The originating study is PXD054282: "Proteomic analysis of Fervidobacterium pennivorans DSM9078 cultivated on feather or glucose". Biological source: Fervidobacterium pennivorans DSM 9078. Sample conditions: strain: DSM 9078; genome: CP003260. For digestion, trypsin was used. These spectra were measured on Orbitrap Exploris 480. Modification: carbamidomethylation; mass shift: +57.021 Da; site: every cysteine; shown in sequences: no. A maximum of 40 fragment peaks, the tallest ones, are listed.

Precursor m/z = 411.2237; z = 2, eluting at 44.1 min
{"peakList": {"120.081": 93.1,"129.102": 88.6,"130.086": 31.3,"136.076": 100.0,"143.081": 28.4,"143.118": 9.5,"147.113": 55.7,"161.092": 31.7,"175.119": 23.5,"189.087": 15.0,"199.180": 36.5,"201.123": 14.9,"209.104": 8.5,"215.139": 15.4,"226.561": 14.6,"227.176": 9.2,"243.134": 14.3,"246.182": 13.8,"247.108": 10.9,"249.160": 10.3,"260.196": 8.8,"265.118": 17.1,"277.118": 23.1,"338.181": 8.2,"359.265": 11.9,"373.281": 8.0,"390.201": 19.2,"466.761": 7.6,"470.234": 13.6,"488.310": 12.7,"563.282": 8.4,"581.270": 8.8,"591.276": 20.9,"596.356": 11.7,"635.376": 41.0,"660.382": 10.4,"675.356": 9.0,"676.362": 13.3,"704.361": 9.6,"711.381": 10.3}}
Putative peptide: EGFKEIV
Estimated confidence: moderate
Observed mass: 820.433 Da
Labelled peaks:
* 488.310 = y4
* 635.376 = y5
* 591.276 = b5
* 704.361 = b6
* 563.282 = a5
* 676.362 = a6
* 120.081 = imm F